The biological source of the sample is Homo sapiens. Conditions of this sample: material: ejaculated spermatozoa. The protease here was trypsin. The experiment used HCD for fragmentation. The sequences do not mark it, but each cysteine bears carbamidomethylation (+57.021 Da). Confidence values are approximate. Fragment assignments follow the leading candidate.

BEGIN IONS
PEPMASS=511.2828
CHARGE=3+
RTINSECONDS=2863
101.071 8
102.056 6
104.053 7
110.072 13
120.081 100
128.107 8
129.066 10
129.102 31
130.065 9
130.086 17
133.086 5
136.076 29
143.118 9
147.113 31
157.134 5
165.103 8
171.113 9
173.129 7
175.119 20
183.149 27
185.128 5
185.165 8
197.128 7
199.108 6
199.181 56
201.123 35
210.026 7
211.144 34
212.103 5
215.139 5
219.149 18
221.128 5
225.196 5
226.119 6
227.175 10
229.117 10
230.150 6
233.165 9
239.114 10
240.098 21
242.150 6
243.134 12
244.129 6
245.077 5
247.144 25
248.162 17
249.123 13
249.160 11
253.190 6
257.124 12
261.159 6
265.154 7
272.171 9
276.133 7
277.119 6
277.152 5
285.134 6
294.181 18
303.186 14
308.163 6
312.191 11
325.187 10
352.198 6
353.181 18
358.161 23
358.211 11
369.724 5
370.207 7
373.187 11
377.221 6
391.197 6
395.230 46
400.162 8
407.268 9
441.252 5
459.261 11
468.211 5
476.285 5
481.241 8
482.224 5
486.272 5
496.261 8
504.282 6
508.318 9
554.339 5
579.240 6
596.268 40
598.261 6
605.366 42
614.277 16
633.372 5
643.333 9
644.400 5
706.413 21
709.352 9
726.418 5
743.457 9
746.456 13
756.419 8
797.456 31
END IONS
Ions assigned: y1 = 147.113, y2 = 248.162, y3 = 395.230, y4 = 508.318, y5 = 605.366, y5^2 = 303.186, y6 = 706.413, b2 = 257.124, b3 = 370.207, b5 = 614.277, y1-H2O = 129.102, y1-NH3 = 130.086, y2-H2O = 230.150, y3-H2O = 377.221, y5-H2O^2 = 294.181, b2-H2O = 239.114, b2-NH3 = 240.098, b3-H2O = 352.198, b3-NH3 = 353.181, b4-H2O = 481.241, b4-NH3 = 482.224, b5-H2O = 596.268, b6-H2O = 709.352, a1 = 101.071, TPI internal = 312.191, LED internal = 358.161, PIF internal = 358.211, TPIF internal = 459.261, Imm-E = 102.056, Imm-F = 120.081
Likeliest peptide: QQLEDIVTPIFTK
Match confidence: secure
Also possible: none found
Monoisotopic mass: 1530.8294 Da | Backbone bonds with an ion: 9 of 12 | Protein: Ankyrin repeat domain-containing protein 45 (ANKRD45, Q5TZF3) | Measured neutral mass: 1530.827 Da | Residues whose order the peaks leave open: E4-D5, I6-V7